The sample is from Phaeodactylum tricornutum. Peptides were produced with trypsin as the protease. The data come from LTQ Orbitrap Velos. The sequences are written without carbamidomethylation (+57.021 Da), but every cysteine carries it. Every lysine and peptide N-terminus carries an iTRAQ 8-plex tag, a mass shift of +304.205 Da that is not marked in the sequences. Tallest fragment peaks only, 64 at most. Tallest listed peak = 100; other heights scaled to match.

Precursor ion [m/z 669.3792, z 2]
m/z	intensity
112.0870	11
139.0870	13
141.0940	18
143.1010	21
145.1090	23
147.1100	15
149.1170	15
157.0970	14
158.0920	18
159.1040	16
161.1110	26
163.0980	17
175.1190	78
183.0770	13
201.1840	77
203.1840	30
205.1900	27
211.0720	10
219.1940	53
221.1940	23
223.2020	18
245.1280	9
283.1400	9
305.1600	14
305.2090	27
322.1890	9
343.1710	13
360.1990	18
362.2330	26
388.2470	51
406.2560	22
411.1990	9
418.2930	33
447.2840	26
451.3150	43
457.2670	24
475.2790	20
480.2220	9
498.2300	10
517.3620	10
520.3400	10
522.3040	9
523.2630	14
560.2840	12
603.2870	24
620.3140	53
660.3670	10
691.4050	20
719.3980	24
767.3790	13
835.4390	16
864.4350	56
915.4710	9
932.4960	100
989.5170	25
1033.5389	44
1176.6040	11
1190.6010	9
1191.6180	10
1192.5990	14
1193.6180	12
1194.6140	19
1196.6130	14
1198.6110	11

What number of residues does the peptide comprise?
The peptide is 9 residues long.

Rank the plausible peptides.
TPANQSIFR
Assignment confidence: very strong, 99%
Alternatives: none

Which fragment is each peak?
{"112.09": "immonium R-NH3", "158.09": "y1-NH3", "175.12": "y1", "305.16": "y2-NH3", "322.19": "y2", "406.26": "b1", "522.30": "y4", "660.37": "precursor-H2O^2+", "835.44": "y7", "915.47": "y8-NH3", "932.50": "y8"}

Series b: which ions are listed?
b1.